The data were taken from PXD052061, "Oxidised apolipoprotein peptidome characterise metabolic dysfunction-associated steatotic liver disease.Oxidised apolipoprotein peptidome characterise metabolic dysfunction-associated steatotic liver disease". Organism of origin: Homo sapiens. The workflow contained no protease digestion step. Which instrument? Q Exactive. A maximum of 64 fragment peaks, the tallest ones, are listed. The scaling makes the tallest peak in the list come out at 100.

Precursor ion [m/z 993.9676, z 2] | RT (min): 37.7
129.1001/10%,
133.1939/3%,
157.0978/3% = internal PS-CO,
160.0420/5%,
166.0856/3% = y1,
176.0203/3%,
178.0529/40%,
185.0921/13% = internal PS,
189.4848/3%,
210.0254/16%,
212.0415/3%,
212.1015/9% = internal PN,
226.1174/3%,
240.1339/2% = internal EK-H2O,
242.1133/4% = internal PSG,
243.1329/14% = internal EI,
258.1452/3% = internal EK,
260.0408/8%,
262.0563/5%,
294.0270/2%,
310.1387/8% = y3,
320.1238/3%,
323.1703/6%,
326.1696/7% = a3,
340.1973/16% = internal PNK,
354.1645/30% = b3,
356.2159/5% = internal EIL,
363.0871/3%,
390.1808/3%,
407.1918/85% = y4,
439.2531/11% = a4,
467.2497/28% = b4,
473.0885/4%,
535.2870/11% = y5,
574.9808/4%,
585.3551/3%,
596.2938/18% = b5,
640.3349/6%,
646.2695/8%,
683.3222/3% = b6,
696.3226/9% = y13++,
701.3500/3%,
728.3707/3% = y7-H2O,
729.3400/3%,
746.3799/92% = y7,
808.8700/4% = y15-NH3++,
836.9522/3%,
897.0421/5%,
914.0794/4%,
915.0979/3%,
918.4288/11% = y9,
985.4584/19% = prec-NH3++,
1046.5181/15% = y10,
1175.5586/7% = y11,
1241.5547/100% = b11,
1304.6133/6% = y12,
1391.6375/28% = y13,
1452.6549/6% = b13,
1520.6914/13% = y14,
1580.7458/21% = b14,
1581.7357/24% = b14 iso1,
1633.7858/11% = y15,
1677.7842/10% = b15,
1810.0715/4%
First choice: [Gln->pyro-Glu]-QEILESEEKGDPNKPSGF, 0.99
Modifications: cyclisation to pyroglutamate on the N-terminus
Calculated monoisotopic mass: 1985.9218 Da
Precursor error: -0.6 ppm
Explained intensity: 80%
Bonds covered: 12 of 17
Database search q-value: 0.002
Protein match: PDZ and LIM domain protein 1 (PDLIM1, O00151)
Organism: Homo sapiens
Observed mass: 1985.921 Da